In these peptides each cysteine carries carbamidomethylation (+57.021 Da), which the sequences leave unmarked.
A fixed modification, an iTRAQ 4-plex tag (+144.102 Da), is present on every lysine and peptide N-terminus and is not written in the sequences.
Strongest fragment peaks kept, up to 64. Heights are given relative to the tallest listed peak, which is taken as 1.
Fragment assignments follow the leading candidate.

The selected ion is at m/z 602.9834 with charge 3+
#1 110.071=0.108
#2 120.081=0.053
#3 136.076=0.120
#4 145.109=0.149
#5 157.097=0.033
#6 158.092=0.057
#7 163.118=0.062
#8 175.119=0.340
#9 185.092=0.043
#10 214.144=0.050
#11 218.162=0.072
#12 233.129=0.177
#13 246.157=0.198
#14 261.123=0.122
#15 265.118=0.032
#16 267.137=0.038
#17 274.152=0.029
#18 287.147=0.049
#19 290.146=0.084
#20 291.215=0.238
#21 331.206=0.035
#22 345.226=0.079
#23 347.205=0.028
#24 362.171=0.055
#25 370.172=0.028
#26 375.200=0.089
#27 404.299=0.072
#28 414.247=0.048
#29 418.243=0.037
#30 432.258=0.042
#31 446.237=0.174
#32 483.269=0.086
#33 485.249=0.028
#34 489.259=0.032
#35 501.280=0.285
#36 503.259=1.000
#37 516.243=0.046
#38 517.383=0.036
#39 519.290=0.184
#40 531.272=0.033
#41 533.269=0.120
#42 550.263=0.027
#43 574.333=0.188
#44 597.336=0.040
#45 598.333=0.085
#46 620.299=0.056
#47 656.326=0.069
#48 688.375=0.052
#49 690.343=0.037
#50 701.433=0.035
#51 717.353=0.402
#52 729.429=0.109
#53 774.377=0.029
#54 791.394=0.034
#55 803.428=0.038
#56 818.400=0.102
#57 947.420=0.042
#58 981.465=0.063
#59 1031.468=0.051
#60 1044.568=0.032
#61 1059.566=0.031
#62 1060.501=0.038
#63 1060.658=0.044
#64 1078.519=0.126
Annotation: 175.12: y1, 533.27: y5, 267.14: y5²⁺, 620.30: y6, 717.35: y7, 818.40: y8, 981.47: y9, 1078.52: y10, 246.16: b1, 345.23: b2, 432.26: b3, 519.29: b4, 729.43: b6, 158.09: y1-NH3, 516.24: y5-NH3, 1060.50: y10-H2O, 414.25: b3-H2O, 501.28: b4-H2O, 598.33: b5-H2O, 218.16: a1, 701.43: a6, 157.10: int SP-CO, 185.09: int SP, 233.13: int PY-CO, 261.12: int PY, 265.12: int YT, 362.17: int PYT, 136.08: Y immonium, 145.11: cleaved tag
Peptide matches:
#1 TVSSPIPYTPSPSSSR: 0.99
Elemental formula: C76[13C]3H127N20[15N]O27 | Calculated mass: 1805.9281 Da | Bond coverage: 11 of 15 | Source protein: Coiled-coil domain-containing protein 6 (Ccdc6, D3YZP9) | Taxon: Mus musculus | Neutral mass: 1805.928 Da | Stretches of unproven order: P5-I6, P12-S15

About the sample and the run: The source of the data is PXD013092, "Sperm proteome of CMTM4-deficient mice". Sample origin: Mus musculus. Recorded for this sample: material: sperm; itraq mix: Cmtm4 knockout and wild type. The protease here was trypsin. The mass spectrometer used for acquisition was Q Exactive.